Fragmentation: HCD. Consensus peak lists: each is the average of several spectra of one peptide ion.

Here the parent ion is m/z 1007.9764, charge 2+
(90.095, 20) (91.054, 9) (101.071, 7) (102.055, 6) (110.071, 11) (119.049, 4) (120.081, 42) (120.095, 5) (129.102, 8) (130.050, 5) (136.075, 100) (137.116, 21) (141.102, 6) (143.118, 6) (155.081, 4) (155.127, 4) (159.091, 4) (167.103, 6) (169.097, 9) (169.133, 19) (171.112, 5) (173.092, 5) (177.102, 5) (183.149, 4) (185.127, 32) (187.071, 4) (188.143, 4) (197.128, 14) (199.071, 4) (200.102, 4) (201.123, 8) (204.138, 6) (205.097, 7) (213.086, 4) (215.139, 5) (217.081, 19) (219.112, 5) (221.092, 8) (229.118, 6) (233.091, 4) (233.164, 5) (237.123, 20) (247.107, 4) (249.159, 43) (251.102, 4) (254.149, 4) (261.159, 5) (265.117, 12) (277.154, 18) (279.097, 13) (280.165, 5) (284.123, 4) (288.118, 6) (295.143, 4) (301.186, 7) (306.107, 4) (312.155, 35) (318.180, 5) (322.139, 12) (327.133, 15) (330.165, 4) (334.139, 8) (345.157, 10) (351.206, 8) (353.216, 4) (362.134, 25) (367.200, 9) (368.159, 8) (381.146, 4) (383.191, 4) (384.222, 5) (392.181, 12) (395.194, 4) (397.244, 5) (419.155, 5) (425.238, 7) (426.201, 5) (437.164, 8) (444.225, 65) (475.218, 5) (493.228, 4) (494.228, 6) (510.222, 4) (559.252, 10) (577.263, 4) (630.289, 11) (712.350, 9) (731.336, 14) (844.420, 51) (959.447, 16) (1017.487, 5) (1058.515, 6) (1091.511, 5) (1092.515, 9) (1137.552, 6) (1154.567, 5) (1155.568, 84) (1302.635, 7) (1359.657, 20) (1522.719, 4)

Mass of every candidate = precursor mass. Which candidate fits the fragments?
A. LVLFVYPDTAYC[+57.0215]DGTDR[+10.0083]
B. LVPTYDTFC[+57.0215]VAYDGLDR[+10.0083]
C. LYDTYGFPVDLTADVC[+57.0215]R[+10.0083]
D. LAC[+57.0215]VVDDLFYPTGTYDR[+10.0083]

C = LYDTYGFPVDLTADVC[+57.0215]R[+10.0083]. For the b and y ions, the match counts are 1 for A, 1 for B, 16 for C and 3 for D.

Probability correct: 0.99
Labelled peaks: immonium F at 120.081, immonium Y at 136.075, internal-TA-H2O at 155.081, internal-PV-CO at 169.133, internal-TA at 173.092, internal-GF-CO at 177.102, y1 at 185.127, internal-AD at 187.071, internal-PV at 197.128, internal-DT-H2O at 199.071, internal-DL-CO at 201.123, internal-GF at 205.097, internal-LT at 215.139, internal-DT at 217.081, internal-YG at 221.092, internal-DL at 229.118, internal-TY-CO at 237.123, internal-TY-H2O at 247.107, a2 at 249.159, internal-YD-CO at 251.102, internal-TY at 265.117, b2 at 277.154, internal-YD at 279.097, internal-TAD at 288.118, internal-PVD at 312.155, internal-TYG at 322.139, internal-DLT at 330.165, y2 at 345.157, internal-YGF at 368.159, b3 at 392.181, internal-PVDL at 425.238, internal-DTYG at 437.164, y3 at 444.225, b4-H2O at 475.218, b4 at 493.228, y4 at 559.252, y5 at 630.289, y6 at 731.336, y7 at 844.420, y8 at 959.447, y9 at 1058.515, y10-H2O at 1137.552, y10 at 1155.568, y11 at 1302.635, y12 at 1359.657, y13 at 1522.719